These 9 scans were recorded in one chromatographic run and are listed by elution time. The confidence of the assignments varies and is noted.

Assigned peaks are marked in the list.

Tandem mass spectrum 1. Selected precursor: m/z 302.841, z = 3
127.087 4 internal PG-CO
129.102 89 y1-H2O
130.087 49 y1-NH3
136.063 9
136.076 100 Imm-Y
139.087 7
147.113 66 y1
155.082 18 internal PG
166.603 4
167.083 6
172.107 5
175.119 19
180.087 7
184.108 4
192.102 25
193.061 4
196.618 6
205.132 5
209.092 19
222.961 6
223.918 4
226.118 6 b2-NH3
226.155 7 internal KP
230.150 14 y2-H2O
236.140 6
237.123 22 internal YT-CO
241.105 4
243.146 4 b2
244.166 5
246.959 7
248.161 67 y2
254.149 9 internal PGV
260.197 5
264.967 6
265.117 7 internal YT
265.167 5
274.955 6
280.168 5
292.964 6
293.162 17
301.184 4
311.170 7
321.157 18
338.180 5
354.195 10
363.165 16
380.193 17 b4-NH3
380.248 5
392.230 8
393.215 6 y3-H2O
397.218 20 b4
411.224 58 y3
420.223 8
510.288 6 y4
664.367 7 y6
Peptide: NKPGVYTK
Match probability: 0.90
Mods: none; Bonds covered: 5 of 7; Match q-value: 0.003; Precursor neutral mass: 905.501 Da

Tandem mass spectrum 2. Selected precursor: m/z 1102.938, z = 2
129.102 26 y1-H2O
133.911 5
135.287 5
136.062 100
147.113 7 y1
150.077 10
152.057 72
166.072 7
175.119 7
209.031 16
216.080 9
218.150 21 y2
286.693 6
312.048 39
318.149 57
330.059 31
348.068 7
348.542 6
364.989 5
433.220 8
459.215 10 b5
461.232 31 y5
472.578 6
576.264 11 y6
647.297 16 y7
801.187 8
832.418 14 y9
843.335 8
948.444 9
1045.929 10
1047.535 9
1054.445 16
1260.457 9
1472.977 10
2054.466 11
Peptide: KGTGDC(+57.02)S(+79.97)DEEVDGKADGADAK
Match probability: 0.85
Lower-ranked matches: KGT(+79.97)GDC(+57.02)SDEEVDGKADGADAK (confidence 0.05)
Mods: carbamidomethylation on C6 and phosphorylation on S7; Bonds covered: 7 of 20; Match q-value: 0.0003; Precursor neutral mass: 2203.861 Da

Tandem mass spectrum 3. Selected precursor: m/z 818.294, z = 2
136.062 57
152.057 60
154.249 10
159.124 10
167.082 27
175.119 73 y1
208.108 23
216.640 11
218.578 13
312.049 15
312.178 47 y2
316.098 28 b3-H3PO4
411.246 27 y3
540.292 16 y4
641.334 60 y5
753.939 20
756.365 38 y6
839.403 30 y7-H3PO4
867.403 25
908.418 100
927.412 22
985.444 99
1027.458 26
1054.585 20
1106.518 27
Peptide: DMS(+79.97)PTST(+79.97)DTEVHR
Match probability: 0.65
Lower-ranked matches: DMSPTS(+79.97)T(+79.97)DTEVHR (confidence 0.10); DMS(+79.97)PTS(+79.97)TDTEVHR (confidence 0.10); DMS(+79.97)PT(+79.97)STDTEVHR (confidence 0.10)
Precursor neutral mass: 1634.573 Da

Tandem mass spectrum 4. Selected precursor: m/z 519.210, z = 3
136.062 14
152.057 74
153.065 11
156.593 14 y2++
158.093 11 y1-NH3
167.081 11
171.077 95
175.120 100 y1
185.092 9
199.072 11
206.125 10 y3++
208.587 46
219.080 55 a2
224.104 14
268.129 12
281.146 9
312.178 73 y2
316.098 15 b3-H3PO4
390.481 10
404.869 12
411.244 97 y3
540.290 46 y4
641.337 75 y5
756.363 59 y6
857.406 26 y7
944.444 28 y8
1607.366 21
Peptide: DMS(+79.97)PTSTDTEVHR
Match probability: 0.99
Mods: phosphorylation on S3; Bonds covered: 8 of 12; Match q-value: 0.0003; Precursor neutral mass: 1554.608 Da

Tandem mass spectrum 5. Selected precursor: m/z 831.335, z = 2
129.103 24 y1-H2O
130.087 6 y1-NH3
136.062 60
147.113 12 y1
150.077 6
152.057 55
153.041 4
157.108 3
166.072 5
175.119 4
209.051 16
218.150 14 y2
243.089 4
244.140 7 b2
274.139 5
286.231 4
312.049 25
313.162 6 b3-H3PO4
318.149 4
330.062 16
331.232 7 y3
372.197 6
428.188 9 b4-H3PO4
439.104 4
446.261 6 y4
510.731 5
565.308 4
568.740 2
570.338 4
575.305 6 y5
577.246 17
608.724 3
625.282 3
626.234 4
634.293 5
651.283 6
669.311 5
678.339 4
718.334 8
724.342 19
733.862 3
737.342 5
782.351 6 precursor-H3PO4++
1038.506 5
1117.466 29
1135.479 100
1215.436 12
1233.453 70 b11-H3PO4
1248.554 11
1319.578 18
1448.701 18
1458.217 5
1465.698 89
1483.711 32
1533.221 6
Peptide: RSS(+79.97)DGSLS(+79.97)HEDLAK
Match probability: 0.70
Lower-ranked matches: RSS(+79.97)DGS(+79.97)LSHEDLAK (confidence 0.25)
Precursor neutral mass: 1660.655 Da

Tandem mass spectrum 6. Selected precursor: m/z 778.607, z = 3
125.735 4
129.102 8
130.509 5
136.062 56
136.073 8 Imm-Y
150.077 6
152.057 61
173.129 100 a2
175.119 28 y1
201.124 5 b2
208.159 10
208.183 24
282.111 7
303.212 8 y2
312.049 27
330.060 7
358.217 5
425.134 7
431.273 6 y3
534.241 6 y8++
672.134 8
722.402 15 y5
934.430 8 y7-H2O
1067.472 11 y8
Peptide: SLDS(+79.97)DES(+79.97)EDEDDDYQQKR
Match probability: 0.75
Lower-ranked matches: S(+79.97)LDSDES(+79.97)EDEDDDYQQKR (confidence 0.10); S(+79.97)LDS(+79.97)DESEDEDDDYQQKR (confidence 0.05)
Precursor neutral mass: 2332.799 Da

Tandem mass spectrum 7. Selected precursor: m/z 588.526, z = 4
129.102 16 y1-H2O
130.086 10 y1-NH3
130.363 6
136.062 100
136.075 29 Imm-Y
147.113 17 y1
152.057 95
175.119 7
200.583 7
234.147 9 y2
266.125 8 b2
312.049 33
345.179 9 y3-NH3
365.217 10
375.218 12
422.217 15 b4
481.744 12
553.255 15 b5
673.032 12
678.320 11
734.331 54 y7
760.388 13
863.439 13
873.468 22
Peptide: HQGVMVGMGQKDSYVGDEAQSK
Match probability: 0.90
Mods: none; Bonds covered: 6 of 21; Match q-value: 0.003; Precursor neutral mass: 2350.075 Da

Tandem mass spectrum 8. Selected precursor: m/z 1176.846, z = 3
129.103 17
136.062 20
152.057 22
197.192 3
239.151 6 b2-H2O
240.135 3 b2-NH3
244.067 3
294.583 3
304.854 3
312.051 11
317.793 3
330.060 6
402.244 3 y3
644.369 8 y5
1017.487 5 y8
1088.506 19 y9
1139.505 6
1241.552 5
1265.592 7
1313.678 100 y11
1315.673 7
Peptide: QKS(+79.97)DAEEDGVTGSQDEEDSKPKAEEDEILNR
Match probability: 0.20
Lower-ranked matches: QKSDAEEDGVTGS(+79.97)QDEEDSKPKAEEDEILNR (confidence 0.15); QKSDAEEDGVTGSQDEEDS(+79.97)KPKAEEDEILNR (confidence 0.15); QKSDAEEDGVT(+79.97)GSQDEEDSKPKAEEDEILNR (confidence 0.10)
Precursor neutral mass: 3527.516 Da

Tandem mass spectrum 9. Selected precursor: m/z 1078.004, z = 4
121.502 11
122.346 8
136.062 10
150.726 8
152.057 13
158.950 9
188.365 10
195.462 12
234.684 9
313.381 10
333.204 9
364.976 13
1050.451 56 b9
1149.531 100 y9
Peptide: SREDVSNFDPDFIKEEPVLT(+79.97)PIDEGHLPMINQDEFR
Match probability: 0.60
Precursor neutral mass: 4307.987 Da

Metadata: Sample source (organism): Mus musculus. Digestion protease: trypsin. What were the spectra measured on? Q Exactive HF.